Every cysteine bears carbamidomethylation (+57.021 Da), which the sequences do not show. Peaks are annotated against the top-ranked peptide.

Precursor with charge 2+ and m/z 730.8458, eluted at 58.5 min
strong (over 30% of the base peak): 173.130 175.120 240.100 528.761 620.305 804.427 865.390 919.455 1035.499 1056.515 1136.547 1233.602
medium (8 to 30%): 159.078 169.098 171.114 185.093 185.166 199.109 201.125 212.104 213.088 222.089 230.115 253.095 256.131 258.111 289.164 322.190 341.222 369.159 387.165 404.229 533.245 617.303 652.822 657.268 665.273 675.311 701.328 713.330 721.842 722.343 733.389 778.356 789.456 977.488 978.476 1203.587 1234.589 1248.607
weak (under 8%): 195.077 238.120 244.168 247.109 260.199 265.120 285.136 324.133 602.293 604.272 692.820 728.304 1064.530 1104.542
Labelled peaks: 175.120 (y1 +R), 404.229 (y3 +TQ), 620.305 (y5 +SE), 733.389 (y6 +I), 804.427 (y7 +A), 919.455 (y8 +D), 1056.515 (y9 +H), 528.761 (y9++), 1203.587 (y10 +F), 602.293 (y10++), 652.822 (y11++ +T), 258.111 (b2 +(ac)-NT), 657.268 (b5 +FHD), 728.304 (b6 +A), 240.100 (b2-H2O), 387.165 (b3-H2O), 230.115 (a2), 721.842 (prec-H2O++), 173.130 (internal IS-CO), 201.125 (internal IS), 253.095 (internal HD), 285.136 (internal FH), 324.133 (internal HDA), 722.343 (prec-H2O++ M+1)
Likeliest peptide: (ac)-NTFHDAISETQR
Conf.: fairly confident, 85%
Explained intensity: 55%
Cleavages seen: 9 of 11
Organism: Bombyx mori
Neutral mass: 1459.677 Da
Order not fixed by the main ion series: S8-E9, T10-Q11

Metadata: Species: Bombyx mori. Recorded for this sample: material: whole animal; time: egg, freshly laid (white); stage: egg. The proteins underwent trypsin digestion. Instrument used: Orbitrap Exploris 480. Fragmentation used: HCD.